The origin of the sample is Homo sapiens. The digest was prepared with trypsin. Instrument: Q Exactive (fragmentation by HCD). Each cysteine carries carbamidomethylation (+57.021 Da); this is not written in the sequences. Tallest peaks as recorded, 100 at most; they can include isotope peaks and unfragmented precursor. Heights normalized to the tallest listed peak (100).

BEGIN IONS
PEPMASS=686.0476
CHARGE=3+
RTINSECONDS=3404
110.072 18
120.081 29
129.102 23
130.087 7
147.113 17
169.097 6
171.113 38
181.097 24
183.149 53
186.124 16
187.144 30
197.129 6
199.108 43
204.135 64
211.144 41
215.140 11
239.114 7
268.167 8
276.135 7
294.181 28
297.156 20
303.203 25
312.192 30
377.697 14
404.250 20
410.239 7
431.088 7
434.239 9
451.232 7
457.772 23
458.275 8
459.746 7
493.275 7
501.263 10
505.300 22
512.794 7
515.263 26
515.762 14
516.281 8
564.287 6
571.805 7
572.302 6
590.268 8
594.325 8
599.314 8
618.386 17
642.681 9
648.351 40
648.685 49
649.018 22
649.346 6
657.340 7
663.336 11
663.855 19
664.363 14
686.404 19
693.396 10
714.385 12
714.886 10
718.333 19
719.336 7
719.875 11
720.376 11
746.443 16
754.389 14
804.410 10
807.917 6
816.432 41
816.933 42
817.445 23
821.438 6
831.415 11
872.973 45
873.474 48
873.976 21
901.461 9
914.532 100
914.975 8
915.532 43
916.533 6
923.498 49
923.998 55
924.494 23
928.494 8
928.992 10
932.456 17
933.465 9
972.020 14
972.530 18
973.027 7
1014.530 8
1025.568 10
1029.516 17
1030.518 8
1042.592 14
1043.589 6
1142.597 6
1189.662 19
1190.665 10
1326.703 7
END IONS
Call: LPTLGFTHFQPAQLTTVGK (99%)
Modifications: none
Chemical formula: C96H150N24O26
Calculated monoisotopic mass: 2055.1153 Da
Error: +2.7 ppm
Source protein: Adenylosuccinate lyase (ADSL, P30566)
Taxon: Homo sapiens
Precursor neutral mass: 2055.121 Da
Order not shown by the fragments: G5-F6, P11-A12
Ion assignments: 110.07 [Imm-H] | 120.08 [Imm-F] | 129.10 [y1-H2O] | 130.09 [y1-NH3] | 147.11 [y1] | 169.10 [internal PA] | 171.11 [internal LG] | 181.10 [internal PT-H2O] | 183.15 [a2] | 186.12 [y2-H2O] | 187.14 [internal TL-CO] | 197.13 [internal TL-H2O] | 199.11 [internal PT] | 204.14 [y2] | 211.14 [b2] | 215.14 [internal TL] | 239.11 [internal TH] | 276.14 [internal FQ] | 294.18 [b3-H2O] | 297.16 [internal QPA] | 303.20 [y3] | 312.19 [b3] | 404.25 [y4] | 410.24 [internal PAQL] | 434.24 [b8++] | 457.77 [y9++] | 458.28 [y9++ 13C] | 505.30 [y5] | 512.79 [y10-H2O++] | 516.28 [internal PTLGF] | 571.81 [b10++] | 572.30 [b10++ 13C] | 618.39 [y6] | 648.35 [y18+++] | 648.69 [y18+++ 13C] | 649.02 [y18+++ 13C2] | 663.86 [y12++] | 664.36 [y12++ 13C] | 714.39 [y13++] | 714.89 [y13++ 13C] | 719.88 [b13++] | 720.38 [b13++ 13C] | 746.44 [y7] | 807.92 [y15-NH3++] | 816.43 [y15++] | 816.93 [y15++ 13C] | 872.97 [y16++] | 873.47 [y16++ 13C] | 873.98 [y16++ 13C2] | 914.53 [y9] | 914.98 [y17-NH3++] | 915.53 [y9 13C] | 916.53 [y9 13C2] | 923.50 [y17++] | 924.00 [y17++ 13C] | 924.49 [y17++ 13C2] | 972.02 [y18++] | 972.53 [y18++ 13C] | 973.03 [y18++ 13C2] | 1014.53 [b9] | 1025.57 [y10-NH3] | 1042.59 [y10] | 1043.59 [y10 13C] | 1142.60 [b10] | 1189.66 [y11] | 1190.67 [y11 13C] | 1326.70 [y12]